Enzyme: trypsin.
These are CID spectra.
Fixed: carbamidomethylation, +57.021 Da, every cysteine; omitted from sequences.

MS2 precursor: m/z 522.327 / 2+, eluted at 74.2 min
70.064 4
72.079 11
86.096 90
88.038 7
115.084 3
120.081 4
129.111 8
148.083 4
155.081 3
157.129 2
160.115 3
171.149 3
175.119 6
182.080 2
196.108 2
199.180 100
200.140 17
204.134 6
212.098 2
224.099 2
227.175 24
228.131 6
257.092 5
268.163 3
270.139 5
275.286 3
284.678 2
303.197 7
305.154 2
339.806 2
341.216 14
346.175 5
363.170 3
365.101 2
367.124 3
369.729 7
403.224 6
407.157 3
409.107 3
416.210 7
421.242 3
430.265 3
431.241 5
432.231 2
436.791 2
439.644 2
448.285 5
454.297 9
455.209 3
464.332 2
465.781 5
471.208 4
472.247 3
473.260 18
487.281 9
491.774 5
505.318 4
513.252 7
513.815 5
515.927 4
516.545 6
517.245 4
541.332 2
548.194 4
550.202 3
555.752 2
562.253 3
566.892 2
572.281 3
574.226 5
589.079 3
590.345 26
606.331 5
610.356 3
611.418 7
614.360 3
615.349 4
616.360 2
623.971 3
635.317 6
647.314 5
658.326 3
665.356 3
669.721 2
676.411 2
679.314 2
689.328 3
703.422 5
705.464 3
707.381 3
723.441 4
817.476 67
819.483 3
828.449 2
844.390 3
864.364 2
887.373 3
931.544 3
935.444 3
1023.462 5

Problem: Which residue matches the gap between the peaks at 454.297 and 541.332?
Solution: Peak-to-peak difference 87.035; matches serine (S), residue mass 87.032.

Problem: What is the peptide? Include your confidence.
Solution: LINISSIVGK 0.99

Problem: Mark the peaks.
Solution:
* 72.079 = imm. V
* 86.096 = imm. L/I
* 199.180 = a2
* 204.134 = y2
* 227.175 = b2
* 303.197 = y3
* 341.216 = b3
* 454.297 = b4
* 465.781 = y9 2+
* 513.815 = precursor-NH3 2+
* 541.332 = b5
* 590.345 = y6
* 610.356 = b6-H2O
* 703.422 = y7
* 723.441 = b7-H2O
* 817.476 = y8

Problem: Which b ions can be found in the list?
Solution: b2, b3, b4 and b5.

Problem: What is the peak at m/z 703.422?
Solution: You are looking at y7 at m/z 703.422, which corresponds to the last 7 residues (ISSIVGK), charge 1+.

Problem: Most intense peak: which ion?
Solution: The peak at m/z 199.180 is assigned to a2, which represents the first 2 residues (LI), charge 1+, minus CO.